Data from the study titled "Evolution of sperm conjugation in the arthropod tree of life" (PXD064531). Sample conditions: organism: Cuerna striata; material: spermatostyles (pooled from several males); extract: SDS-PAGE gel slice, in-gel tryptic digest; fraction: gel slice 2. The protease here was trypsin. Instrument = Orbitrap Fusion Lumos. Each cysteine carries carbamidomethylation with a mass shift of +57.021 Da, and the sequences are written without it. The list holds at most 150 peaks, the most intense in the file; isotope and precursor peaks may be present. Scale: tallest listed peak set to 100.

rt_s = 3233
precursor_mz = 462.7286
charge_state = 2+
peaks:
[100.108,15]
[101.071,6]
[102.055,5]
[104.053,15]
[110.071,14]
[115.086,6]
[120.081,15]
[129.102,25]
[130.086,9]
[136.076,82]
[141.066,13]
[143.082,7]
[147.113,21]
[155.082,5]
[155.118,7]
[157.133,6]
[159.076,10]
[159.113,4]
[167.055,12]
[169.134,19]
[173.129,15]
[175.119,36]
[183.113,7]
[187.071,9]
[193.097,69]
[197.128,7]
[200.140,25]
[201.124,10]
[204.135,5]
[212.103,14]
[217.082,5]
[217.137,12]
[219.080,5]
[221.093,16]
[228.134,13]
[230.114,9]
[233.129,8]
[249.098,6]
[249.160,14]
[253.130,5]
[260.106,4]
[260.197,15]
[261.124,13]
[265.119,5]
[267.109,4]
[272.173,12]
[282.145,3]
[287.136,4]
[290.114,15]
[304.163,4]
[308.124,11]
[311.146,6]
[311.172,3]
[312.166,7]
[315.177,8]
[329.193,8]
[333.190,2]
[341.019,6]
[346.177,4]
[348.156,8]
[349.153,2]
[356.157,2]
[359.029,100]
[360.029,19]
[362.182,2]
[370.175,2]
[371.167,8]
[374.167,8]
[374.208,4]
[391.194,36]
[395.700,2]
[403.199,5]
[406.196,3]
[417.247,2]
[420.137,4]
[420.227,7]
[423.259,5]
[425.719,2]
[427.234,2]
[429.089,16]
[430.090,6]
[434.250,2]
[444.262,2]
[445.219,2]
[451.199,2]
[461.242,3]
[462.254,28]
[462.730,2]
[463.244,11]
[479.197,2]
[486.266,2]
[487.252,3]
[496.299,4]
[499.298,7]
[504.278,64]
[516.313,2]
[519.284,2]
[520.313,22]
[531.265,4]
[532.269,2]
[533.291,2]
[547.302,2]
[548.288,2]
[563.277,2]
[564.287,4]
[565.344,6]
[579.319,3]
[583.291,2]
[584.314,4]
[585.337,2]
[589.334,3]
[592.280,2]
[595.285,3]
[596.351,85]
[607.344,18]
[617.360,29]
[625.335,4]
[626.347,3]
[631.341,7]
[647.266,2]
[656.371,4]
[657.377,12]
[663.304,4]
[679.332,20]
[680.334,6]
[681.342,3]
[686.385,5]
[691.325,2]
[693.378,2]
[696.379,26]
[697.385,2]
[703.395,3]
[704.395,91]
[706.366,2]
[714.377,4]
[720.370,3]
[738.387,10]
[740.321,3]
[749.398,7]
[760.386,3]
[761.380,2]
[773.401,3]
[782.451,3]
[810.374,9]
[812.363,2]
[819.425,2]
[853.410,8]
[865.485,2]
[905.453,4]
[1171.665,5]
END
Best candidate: ADMSPYLK [0.99]
Chemical formula: C41H65N9O13S
Precursor mass error: +0.4 ppm
Matched intensity: 17%
Backbone bonds with an ion: 7 of 7
Residues the ladder does not order: none
Peak assignments: 136.076 = immonium Y; 129.102 = y1-H2O; 520.313 = y4; 147.113 = y1; 607.344 = y5; 260.197 = y2; 104.053 = immonium M; 290.114 = a3; 159.076 = a2; 738.387 = y6; 130.086 = y1-NH3; 187.071 = b2; 853.410 = y7; 423.259 = y3; 589.334 = y5-H2O; 720.370 = y6-H2O; 462.730 = p++